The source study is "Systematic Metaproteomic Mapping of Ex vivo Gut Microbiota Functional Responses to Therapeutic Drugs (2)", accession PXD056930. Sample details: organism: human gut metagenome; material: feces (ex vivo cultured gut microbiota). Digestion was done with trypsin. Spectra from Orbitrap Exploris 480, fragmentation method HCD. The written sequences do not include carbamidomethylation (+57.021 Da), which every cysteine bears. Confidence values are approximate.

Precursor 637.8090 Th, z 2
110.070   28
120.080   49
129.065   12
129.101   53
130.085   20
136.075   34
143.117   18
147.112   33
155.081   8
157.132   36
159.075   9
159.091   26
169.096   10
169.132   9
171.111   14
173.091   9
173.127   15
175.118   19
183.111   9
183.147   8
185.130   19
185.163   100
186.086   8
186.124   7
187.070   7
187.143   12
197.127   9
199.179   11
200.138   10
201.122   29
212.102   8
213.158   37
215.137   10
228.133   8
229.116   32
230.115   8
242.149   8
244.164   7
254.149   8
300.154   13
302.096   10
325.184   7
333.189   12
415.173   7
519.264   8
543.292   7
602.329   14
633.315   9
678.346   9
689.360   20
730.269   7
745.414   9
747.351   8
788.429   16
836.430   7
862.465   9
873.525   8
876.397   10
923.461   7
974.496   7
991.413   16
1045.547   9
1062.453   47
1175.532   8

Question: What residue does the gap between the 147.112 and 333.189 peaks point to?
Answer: Between the peaks lies a gap of 186.077, matching tryptophan (W), for which the residue mass is 186.079.

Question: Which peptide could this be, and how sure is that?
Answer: VLADENNWWK
Probability: 99%

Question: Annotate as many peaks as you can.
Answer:
mz,ion
185.163,a2
129.101,y1-H2O
1062.453,y8
213.158,b2
147.112,y1
159.091,immonium W
130.085,y1-NH3
991.413,y7
300.154,internal LAD
333.189,y2
876.397,y6
633.315,y4
747.351,y5
1175.532,y9
519.264,y3

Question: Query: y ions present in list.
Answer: y1, y2, y3, y4, y5, y6, y7, y8 and y9.

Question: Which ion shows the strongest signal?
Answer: The annotation at m/z 185.163 is a2, which stands for the first 2 residues (VL), charge 1+, minus CO.

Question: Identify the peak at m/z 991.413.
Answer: Ion y7 is the peak at m/z 991.413: the last 7 residues (DENNWWK), charge 1+.